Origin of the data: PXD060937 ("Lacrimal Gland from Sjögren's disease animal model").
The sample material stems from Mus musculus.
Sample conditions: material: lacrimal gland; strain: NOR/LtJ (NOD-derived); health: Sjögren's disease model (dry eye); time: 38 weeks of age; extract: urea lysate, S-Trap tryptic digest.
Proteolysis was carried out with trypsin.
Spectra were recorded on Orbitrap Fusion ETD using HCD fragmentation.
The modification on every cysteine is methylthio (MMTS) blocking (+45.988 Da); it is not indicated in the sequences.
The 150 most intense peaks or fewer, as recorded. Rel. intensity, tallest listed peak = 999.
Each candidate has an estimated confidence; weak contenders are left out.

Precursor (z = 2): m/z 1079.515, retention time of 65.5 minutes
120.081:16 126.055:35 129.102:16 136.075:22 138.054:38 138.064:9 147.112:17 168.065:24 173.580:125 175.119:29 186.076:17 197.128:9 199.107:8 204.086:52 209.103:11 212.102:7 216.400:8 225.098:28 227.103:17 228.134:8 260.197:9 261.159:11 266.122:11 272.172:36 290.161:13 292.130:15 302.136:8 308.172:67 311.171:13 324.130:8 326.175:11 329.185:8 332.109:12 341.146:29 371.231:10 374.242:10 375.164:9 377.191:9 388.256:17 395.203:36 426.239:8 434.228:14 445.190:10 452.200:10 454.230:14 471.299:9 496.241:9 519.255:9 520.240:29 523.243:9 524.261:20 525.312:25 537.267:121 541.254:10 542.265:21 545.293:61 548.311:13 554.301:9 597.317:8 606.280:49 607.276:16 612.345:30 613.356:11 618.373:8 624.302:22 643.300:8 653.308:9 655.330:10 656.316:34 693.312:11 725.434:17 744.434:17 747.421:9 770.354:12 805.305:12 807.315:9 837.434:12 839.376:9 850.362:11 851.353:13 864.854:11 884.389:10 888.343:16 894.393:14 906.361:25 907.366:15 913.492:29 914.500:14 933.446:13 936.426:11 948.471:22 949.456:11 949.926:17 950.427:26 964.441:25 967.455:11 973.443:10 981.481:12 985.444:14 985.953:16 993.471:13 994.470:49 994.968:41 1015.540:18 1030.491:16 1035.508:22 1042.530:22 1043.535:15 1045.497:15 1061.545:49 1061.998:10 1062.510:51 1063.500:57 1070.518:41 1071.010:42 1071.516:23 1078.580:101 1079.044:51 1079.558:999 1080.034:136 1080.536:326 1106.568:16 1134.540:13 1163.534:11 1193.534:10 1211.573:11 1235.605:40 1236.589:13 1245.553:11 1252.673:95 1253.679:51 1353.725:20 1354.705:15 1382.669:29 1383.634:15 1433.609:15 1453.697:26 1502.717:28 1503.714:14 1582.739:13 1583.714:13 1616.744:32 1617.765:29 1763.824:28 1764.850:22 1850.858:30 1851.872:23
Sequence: VAHSFNCTPIEGMLSHQLK [secure, 99%]
Chemical formula: C93H148N26O27S3
Matched intensity: 23%
Bond coverage: 15 of 18
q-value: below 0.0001
Neutral mass: 2157.015 Da
Stretches of unproven order: V1-A2, P9-I10, G12-M13
Labelled peaks:
y_1+: 147.112
y_2+: 260.197
y_3+: 388.256
y_4+: 525.312
y_5+: 612.345
y_6+: 725.434
y_8+: 913.492
y_9+: 1042.530
y_11+: 1252.673
y_12+: 1353.725
y_13+: 1502.717
y_14+: 1616.744
y_15+: 1763.824
y_16+: 1850.858
y_17++: 994.470
b_3+: 308.172
b_4+: 395.203
b_5+: 542.265
b_6+: 656.316
b_7+: 805.305
b_8+: 906.361
b_11+: 1245.553
b_13+: 1433.609
b_17++: 949.926
y_1-H2O+: 129.102
y_3-NH3+: 371.231
y_17-H2O++: 985.444
b_3-H2O+: 290.161
b_4-H2O+: 377.191
b_5-H2O+: 524.261
b_8-H2O+: 888.343
precursor-H2O++: 1070.518
imm. F: 120.081
b_8+ isotope: 907.366
y_8+ isotope: 914.500
b_17++ isotope: 950.427
y_17-H2O++ isotope: 985.953
y_17++ isotope: 994.968
y_9+ isotope: 1043.535
y_11+ isotope: 1253.679
y_13+ isotope: 1503.714
y_16+ isotope: 1851.872